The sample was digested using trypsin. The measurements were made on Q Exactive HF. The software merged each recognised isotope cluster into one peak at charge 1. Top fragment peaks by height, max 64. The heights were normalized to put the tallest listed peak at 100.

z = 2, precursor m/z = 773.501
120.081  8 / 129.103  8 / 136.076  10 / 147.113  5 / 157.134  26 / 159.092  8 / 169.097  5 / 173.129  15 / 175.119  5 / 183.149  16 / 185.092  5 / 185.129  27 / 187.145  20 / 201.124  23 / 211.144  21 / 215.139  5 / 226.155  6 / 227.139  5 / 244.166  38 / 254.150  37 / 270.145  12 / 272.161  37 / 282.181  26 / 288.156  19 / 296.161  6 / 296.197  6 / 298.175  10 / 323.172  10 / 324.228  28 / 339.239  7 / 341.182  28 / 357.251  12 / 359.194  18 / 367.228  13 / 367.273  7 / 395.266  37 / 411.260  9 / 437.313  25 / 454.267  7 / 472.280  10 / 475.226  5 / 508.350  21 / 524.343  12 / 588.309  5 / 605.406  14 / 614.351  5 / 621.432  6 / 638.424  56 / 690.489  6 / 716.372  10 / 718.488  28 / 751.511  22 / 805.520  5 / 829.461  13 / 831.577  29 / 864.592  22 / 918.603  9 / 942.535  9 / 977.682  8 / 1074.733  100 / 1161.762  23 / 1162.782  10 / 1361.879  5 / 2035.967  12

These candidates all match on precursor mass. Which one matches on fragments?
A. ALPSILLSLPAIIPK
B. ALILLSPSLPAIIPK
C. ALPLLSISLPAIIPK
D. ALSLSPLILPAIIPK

Option: D; peptide: ALSLSPLILPAIIPK. The number of matched b and y ions is 8 for A, 7 for B, 10 for C and 13 for D.

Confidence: 0.99
Peak assignments:
mz,ion
129.103,y1-H2O
147.113,y1
157.134,a2
169.097,PA internal
173.129,LS-CO internal
183.149,PL-CO internal
185.092,SP internal
185.129,b2
201.124,LS internal
211.144,PL internal
226.155,y2-H2O
227.139,y2-NH3
244.166,y2
254.150,b3-H2O
270.145,SLS-H2O internal
272.161,b3
282.181,LPA internal
288.156,SLS internal
298.175,LSP internal
324.228,PLI internal
339.239,y3-H2O
357.251,y3
395.266,ILPA internal
411.260,LSPL internal
437.313,PLIL internal
454.267,b5-H2O
472.280,b5
524.343,y5-NH3
605.406,PLILPA internal
638.424,y6
751.511,y7
864.592,y8
977.682,y9
1074.733,y10
1161.762,y11
1361.879,y13